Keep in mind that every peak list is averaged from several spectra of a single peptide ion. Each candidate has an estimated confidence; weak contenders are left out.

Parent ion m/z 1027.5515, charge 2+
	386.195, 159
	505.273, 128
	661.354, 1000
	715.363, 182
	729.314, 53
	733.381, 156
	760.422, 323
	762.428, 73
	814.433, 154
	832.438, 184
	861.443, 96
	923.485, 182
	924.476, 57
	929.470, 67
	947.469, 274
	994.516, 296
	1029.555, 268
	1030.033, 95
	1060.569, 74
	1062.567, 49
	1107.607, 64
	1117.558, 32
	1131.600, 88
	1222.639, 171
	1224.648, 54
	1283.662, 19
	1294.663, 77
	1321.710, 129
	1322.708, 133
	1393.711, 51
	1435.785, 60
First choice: SLGQFSLVDIAYVPFIER
Certainty: 0.90
Modifications: none; Elemental formula: C97H148N22O27; Monoisotopic mass: 2053.0884 Da; Matched intensity: 80%; Residues whose order the peaks leave open: S1-Q4, F5-L7, P14-R18
Explained peaks:
ion	m/z
y(5)	661.354
y(6)	760.422
y(8)	994.516
b(9)	947.469
b(8)	832.438
y(7)	923.485
b(7)-H2O	715.363
y(10)	1222.639
b(4)	386.195
b(7)	733.381
b(8)-H2O	814.433
y(11) 13C	1322.708
y(11)	1321.710
b(11)	1131.600
b(12)	1294.663
b(10)	1060.569
b(9)-H2O	929.470
y(9)	1107.607
y(7) 13C	924.476
b(13)	1393.711

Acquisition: The biological material was derived from Zea mays. Fragmentation type: CID.